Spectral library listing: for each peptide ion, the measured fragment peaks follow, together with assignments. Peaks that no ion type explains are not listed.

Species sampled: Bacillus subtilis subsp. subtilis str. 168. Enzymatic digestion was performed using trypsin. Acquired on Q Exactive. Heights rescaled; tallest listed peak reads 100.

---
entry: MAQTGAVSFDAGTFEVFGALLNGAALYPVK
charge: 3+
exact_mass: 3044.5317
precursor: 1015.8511
x: [101.072,120.081,129.102,130.086,147.113,169.134,197.129,205.097,230.115,246.181,276.135,331.143,343.234,432.193,506.298,560.246,619.378,641.306,659.315,690.421,818.482,932.509,1045.591,1158.705,1286.734,1433.791]
RelativeIntensity: [7,42,9,10,26,15,10,5,6,6,5,9,100,9,42,12,5,8,24,5,16,38,22,12,25,8]
ion: ["immonium Q","immonium F","y1-18","y1-17","y1","PV-28 internal","PV internal","FG internal","QT internal","y2","FGA internal","b3","y3","b4","y4","b6","y5","b7-18","b7","y6","y8","y9","y10","y11","y13","y14"]
Certainty: firm